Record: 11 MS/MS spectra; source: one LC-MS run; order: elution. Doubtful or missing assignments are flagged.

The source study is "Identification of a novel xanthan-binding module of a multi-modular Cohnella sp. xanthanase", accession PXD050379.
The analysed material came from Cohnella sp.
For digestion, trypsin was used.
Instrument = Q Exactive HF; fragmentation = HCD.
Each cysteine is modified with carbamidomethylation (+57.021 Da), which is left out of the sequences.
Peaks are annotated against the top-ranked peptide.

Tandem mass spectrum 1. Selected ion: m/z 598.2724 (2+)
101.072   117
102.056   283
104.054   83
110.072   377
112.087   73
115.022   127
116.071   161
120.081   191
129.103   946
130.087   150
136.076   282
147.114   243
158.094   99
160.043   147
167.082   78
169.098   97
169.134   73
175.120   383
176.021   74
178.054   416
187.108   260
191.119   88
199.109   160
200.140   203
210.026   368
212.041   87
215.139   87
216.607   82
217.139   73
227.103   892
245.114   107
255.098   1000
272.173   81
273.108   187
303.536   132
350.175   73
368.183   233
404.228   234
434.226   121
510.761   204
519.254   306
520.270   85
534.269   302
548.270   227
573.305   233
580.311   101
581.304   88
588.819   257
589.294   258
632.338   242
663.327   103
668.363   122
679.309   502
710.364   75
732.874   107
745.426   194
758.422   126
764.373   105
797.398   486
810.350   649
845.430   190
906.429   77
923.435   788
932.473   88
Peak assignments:
- 147.114: y1 +K
- 434.226: y4 +TGE
- 548.270: y5 +N
- 679.309: y6 +M
- 810.350: y7 +M
- 923.435: y8 +L
- 273.108: b2 +[Acetyl]-TE
- 129.103: y1-H2O
- 130.087: y1-NH3
- 255.098: b2-H2O
- 368.183: b3-H2O
- 116.071: a1
- 245.114: a2
- 102.056: imm. E
- 104.054: imm. M
Ranked matches:
#1 [Acetyl]-TELMMNTGEK (more likely than not)

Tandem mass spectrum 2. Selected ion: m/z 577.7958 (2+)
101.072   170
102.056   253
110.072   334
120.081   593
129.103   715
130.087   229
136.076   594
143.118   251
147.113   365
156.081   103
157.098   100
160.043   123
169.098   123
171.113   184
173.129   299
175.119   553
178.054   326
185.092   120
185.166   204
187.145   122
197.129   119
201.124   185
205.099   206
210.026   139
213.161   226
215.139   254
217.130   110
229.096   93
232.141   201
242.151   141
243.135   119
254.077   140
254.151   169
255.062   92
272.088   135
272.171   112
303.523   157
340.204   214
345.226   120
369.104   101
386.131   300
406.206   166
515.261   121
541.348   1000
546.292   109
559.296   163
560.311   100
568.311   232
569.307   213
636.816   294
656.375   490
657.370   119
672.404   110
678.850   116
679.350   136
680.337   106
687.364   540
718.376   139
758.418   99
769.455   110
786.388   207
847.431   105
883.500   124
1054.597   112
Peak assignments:
- 175.119: y1 +R
- 232.141: y2 +G
- 345.226: y3 +I
- 541.348: y5 +PV
- 656.375: y6 +D
- 769.455: y7 +I
- 883.500: y8 +N
- 272.088: b2 +[Acetyl]-DN
- 386.131: b3 +N
- 254.077: b2-H2O
- 255.062: b2-NH3
- 369.104: b3-NH3
Ranked matches:
#1 [Acetyl]-DNNIDPVIGR (more likely than not)

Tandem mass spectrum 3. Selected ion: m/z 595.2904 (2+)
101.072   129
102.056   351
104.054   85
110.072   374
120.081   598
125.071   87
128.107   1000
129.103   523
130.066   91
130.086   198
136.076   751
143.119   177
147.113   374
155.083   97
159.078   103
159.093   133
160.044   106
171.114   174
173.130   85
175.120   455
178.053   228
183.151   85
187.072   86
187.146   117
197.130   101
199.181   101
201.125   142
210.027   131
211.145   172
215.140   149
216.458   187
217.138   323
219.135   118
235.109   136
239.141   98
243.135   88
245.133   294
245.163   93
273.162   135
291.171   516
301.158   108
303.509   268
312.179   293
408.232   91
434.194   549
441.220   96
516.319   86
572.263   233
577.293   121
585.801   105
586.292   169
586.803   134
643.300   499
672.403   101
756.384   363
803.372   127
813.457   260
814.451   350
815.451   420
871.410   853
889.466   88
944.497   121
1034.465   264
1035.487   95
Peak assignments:
- 175.120: y1 +R
- 312.179: y2 +H
- 441.220: y3 +E
- 572.263: y4 +M
- 643.300: y5 +A
- 756.384: y6 +L
- 871.410: y7 +D
- 434.194: b3 +[Acetyl]-LYD
- 301.158: b2-H2O
- 128.107: a1
- 291.171: a2
- 102.056: imm. E
- 104.054: imm. M
- 110.072: imm. H
- 136.076: imm. Y
Ranked matches:
#1 [Acetyl]-LYDLAMEHR (highly likely)
Explained intensity: 44%
Source protein: Probable endonuclease 4 (nfo, A0ABT6TKI4)

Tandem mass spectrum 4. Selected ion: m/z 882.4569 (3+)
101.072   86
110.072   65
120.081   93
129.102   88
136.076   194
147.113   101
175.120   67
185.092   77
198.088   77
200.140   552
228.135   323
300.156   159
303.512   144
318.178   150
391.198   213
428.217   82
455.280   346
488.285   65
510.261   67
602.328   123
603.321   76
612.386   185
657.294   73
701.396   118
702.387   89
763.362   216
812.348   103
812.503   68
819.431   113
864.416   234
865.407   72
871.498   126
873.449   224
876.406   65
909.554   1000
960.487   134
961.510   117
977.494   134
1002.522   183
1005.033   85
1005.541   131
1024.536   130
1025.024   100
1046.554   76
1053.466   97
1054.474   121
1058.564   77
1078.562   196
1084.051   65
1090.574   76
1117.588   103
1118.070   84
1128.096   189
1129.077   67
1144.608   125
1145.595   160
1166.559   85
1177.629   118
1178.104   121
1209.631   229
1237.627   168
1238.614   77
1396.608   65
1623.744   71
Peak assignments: nothing assigned
Ranked matches: unknown

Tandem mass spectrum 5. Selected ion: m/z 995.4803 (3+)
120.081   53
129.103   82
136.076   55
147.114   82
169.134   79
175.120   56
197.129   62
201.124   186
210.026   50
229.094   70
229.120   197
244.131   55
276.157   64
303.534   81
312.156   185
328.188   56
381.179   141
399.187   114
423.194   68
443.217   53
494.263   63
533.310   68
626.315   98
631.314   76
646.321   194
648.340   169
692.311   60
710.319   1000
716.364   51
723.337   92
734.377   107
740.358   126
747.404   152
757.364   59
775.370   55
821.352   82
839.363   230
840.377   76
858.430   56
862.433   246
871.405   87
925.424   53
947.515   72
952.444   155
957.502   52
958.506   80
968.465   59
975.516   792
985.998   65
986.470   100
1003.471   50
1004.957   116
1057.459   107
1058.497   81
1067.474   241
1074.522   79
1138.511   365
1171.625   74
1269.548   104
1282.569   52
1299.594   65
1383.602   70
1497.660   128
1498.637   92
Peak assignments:
- 147.114: y1 +K
- 276.157: y2 +E
- 423.194: y3 +M[Oxidation]
- 710.319: y5 +PW[Trp->Kynurenin]
- 839.363: y6 +E
- 952.444: y7 +L
- 1067.474: y8 +D
- 1138.511: y9 +A
- 1269.548: y10 +M
- 229.120: b2 +DI
- 328.188: b3 +V
- 443.217: b4 +D
- 734.377: b6 +KY
- 862.433: b7 +Q
- 975.516: b8 +I
- 129.103: y1-H2O
- 646.321: y5-CH4SO
- 692.311: y5-H2O
- 821.352: y6-H2O
- 1003.471: y8-CH4SO
- 716.364: b6-H2O
- 957.502: b8-H2O
- 958.506: b8-NH3
- 201.124: a2
- 244.131: internal DK
- 533.310: internal KYQI
- 136.076: imm. Y
Ranked matches:
#1 DIVDKYQIPIDSINTMADLEPW[Trp->Kynurenin]M[Oxidation]EK (highly likely)
Explained intensity: 60%
Source protein: ABC transporter substrate-binding protein (KB449_19570, A0ABT6TMN1)

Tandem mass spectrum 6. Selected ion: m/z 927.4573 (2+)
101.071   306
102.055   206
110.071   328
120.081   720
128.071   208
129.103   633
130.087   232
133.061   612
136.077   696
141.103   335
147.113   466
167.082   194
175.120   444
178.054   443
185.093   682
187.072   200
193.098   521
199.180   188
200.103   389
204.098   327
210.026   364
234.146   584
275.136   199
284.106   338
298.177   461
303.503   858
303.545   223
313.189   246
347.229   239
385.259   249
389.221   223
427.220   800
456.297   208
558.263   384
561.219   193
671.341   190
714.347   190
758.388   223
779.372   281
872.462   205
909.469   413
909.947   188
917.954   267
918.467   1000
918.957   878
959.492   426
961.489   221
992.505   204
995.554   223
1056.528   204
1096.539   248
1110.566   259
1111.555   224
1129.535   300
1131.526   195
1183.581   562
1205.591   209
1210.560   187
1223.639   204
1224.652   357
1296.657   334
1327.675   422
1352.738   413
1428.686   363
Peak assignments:
- 147.113: y1 +K
- 234.146: y2 +S
- 347.229: y3 +L
- 872.462: y7
- 959.492: y8 +S
- 1096.539: y9 +H
- 1183.581: y10 +S
- 1296.657: y11 +L
- 714.347: y12^2 +M
- 185.093: b2 +[Acetyl]-AA
- 298.177: b3 +I
- 427.220: b4 +E
- 558.263: b5 +M
- 671.341: b6 +L
- 758.388: b7 +S
- 1129.535: b10 +HSF
- 129.103: y1-H2O
- 130.087: y1-NH3
- 167.082: b2-H2O
- 918.467: precursor-H2O^2
- 918.957: precursor-NH3^2
- 102.055: imm. E
- 110.071: imm. H
- 120.081: imm. F
- 136.077: imm. Y
Ranked matches:
#1 [Acetyl]-AAIEMLSHSFYNTLSK (highly likely)
Explained intensity: 48%
Source protein: Glucose-6-phosphate isomerase (pgi, A0ABT6TK46)

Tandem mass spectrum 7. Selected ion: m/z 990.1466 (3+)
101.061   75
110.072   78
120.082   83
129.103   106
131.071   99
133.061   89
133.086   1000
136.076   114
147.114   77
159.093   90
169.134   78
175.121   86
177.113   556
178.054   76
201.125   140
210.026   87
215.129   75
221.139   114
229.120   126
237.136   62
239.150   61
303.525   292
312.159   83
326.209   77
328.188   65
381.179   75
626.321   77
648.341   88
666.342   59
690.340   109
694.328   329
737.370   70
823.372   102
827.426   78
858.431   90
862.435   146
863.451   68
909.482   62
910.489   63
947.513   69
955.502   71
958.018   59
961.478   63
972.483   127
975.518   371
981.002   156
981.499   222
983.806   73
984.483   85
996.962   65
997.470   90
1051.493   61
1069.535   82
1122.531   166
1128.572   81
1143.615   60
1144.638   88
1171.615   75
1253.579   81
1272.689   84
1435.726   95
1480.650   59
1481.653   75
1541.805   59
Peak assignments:
- 147.114: y1 +K
- 694.328: y5
- 823.372: y6 +E
- 1051.493: y8 +DL
- 1122.531: y9 +A
- 1253.579: y10 +M
- 997.470: y17^2
- 229.120: b2 +DI
- 328.188: b3 +V
- 862.435: b7
- 975.518: b8 +I
- 858.431: b15^2
- 129.103: y1-H2O
- 201.125: a2
- 984.483: precursor-NH3^3
- 136.076: imm. Y
- 159.093: imm. W
Ranked matches:
#1 DIVDKYQIPIDSINTMADLEPW[Trp->Kynurenin]MEK (less likely)

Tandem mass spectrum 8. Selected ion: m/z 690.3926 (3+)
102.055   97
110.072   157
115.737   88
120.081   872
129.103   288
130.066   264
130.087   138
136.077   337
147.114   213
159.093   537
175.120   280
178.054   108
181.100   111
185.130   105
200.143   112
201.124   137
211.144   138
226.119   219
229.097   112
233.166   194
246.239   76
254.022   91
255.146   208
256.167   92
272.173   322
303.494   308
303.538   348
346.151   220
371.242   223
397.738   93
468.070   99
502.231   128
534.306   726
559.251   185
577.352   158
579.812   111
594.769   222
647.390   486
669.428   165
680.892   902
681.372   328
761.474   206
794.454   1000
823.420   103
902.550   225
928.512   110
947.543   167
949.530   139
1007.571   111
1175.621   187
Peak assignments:
- 175.120: y1 +R
- 272.173: y2 +P
- 371.242: y3 +V
- 534.306: y4 +Y
- 647.390: y5 +L
- 794.454: y6 +F
- 397.738: y6^2
- 1007.571: y9 +GGV
- 185.130: b2 +LA
- 256.167: b3 +A
- 577.352: b6 +LHA
- 761.474: b8 +AL
- 947.543: b9 +W
- 1175.621: b12 +NGG
- 255.146: y2-NH3
- 579.812: b12-NH3^2
- 110.072: imm. H
- 120.081: imm. F
- 136.077: imm. Y
- 159.093: imm. W
Ranked matches:
#1 LAALHAALWNGGVFLYVPR with an M+1 precursor (highly likely)
Explained intensity: 52%
Source protein: Fe-S cluster assembly protein SufD (sufD, A0ABT6TEN9)

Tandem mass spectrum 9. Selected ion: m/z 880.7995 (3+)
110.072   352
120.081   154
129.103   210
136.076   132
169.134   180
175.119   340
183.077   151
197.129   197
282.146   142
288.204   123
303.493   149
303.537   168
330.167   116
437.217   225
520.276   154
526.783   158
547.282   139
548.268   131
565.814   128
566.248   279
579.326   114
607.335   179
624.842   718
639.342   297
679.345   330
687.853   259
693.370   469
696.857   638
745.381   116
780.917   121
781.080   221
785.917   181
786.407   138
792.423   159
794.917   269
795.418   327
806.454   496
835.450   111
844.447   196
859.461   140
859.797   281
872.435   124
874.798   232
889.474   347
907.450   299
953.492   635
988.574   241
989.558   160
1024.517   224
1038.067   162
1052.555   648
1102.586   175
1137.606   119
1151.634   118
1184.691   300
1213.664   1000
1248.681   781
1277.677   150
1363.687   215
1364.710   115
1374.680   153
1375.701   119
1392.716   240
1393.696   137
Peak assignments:
- 175.119: y1 +R
- 288.204: y2 +I
- 579.326: y4 +QY
- 693.370: y5 +N
- 806.454: y6 +L
- 953.492: y7 +M[Oxidation]
- 1052.555: y8 +V
- 526.783: y8^2
- 1151.634: y9 +V
- 1248.681: y10 +P
- 624.842: y10^2
- 1038.067: y17^2
- 1102.586: y18^2 +E
- 781.080: y19^3 +H
- 437.217: b4
- 679.345: b6 +EL
- 792.423: b7 +L
- 907.450: b8 +D
- 1277.677: b11 +KLE
- 639.342: b11^2
- 1392.716: b12 +D
- 696.857: b12^2
- 745.381: b13^2 +P
- 794.917: b14^2 +V
- 844.447: b15^2 +V
- 183.077: b2-H2O
- 282.146: b3-H2O
- 565.814: b10-H2O^2
- 1374.680: b12-H2O
- 687.853: b12-H2O^2
- 785.917: b14-H2O^2
- 786.407: b14-NH3^2
- 835.450: b15-H2O^2
- 1364.710: a12
- 859.461: precursor-CH4SO^3
- 874.798: precursor-H2O^3
- 169.134: internal PV-CO
- 197.129: internal PV
- 110.072: imm. H
- 136.076: imm. Y
- 795.418: b14^2+i
- 859.797: precursor-CH4SO^3+i
Ranked matches:
#1 [Acetyl]-ASVHELLDKLEDPVVM[Oxidation]LNQYIR (more likely than not)

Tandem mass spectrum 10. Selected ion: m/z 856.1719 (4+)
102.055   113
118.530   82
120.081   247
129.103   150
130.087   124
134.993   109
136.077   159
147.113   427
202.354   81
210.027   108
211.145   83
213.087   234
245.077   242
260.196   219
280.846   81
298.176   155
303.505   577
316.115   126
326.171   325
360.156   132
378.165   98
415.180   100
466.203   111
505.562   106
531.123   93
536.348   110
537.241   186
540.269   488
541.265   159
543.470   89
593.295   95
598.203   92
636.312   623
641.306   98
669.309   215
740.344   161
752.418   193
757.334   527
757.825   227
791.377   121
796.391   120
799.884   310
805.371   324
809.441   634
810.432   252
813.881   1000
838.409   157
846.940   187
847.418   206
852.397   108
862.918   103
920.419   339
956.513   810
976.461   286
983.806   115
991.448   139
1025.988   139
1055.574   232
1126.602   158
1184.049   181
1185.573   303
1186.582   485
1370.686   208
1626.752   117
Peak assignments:
- 147.113: y1 +K
- 260.196: y2 +I
- 536.348: y4 +YL
- 752.418: y6 +SE
- 809.441: y7 +G
- 956.513: y8 +F
- 1055.574: y9 +V
- 1126.602: y10 +A
- 1370.686: y12 +DE
- 466.203: b5
- 537.241: b6 +A
- 636.312: b7 +V
- 757.334: b15^2
- 1626.752: b16 +I
- 813.881: b16^2
- 976.461: b19^2 +PDL
- 1025.988: b20^2 +V
- 129.103: y1-H2O
- 130.087: y1-NH3
- 805.371: b16-NH3^2
- 211.145: internal IP
- 213.087: internal PD
- 245.077: internal DE
- 316.115: internal DEA
- 326.171: internal IPD
- 415.180: internal VDEA
- 540.269: internal PDLVD
- 669.309: internal PDLVDE
- 102.055: imm. E
- 120.081: imm. F
- 136.077: imm. Y
Ranked matches:
#1 HADAAAVKYDNDANGIPDLVDEAVFGSEYLIK with an M+1 precursor (highly likely)
Explained intensity: 61%
Source protein: Glycoside hydrolase family 9 protein (KB449_19600, A0ABT6TK39)

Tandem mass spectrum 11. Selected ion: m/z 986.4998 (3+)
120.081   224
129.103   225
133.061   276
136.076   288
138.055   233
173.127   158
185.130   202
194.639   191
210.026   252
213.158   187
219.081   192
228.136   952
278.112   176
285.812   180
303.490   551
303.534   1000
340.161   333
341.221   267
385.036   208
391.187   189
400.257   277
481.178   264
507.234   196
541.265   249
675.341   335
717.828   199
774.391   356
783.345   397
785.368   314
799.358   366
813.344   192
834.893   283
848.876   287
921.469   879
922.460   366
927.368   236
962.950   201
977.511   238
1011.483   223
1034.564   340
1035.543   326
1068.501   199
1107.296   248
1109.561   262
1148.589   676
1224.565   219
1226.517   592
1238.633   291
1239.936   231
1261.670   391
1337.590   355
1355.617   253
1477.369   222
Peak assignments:
- 391.187: y3 +EDK
- 675.341: y6 +NGI
- 774.391: y7 +V
- 921.469: y8 +F
- 1034.564: y9 +L
- 1148.589: y10 +N
- 1261.670: y11 +I
- 219.081: b2 +AM[Oxidation]
- 481.178: b4 +M[Dioxidation]V
- 1337.590: b11
- 717.828: b12^2 +P
- 799.358: b13^2 +Y
- 848.876: b14^2 +V
- 129.103: y1-H2O
- 1035.543: y18-NH3^2
- 341.221: internal INL
- 120.081: imm. F
- 136.076: imm. Y
Ranked matches:
#1 AM[Oxidation]M[Dioxidation]VLNYLHTDPYVINLFVNGIEDK (highly likely)
Explained intensity: 37%
Source protein: ABC transporter substrate-binding protein (KB449_19570, A0ABT6TMN1)